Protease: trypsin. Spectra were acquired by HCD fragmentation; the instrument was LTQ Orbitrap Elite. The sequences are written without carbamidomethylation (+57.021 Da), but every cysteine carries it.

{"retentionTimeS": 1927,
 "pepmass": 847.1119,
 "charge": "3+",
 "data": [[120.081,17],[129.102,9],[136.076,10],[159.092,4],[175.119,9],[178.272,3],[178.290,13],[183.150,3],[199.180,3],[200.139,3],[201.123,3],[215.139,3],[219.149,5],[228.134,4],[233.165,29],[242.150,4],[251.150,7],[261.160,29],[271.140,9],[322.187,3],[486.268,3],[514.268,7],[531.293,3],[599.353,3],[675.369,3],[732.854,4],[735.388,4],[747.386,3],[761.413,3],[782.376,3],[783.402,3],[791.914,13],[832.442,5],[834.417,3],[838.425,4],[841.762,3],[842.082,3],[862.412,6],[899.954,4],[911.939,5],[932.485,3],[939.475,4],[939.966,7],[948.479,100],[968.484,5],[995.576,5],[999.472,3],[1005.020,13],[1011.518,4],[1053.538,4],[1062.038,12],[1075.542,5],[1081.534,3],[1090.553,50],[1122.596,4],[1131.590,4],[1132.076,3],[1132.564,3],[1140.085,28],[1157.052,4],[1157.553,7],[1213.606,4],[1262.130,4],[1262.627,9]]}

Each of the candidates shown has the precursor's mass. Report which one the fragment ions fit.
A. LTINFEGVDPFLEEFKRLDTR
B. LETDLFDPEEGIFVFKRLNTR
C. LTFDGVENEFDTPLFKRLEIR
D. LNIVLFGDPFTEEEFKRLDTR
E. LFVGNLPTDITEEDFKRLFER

It is E, LFVGNLPTDITEEDFKRLFER. Matched b and y ion counts: 4 for A, 4 for B, 4 for C, 5 for D and 11 for E.

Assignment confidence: 99%
Matched peaks:
ion	m/z
imm(F)	120.081
y1	175.119
int NL-CO	200.139
int IT	215.139
int NL	228.134
a2	233.165
b2	261.160
int VGN	271.140
b5-NH3	514.268
b5	531.293
y12-NH3²⁺	783.402
y12²⁺	791.914
y14²⁺	899.954
y15-NH3²⁺	939.966
y15²⁺	948.479
y7	995.576
y16²⁺	1005.020
y17²⁺	1062.038
y18²⁺	1090.553
y19²⁺	1140.085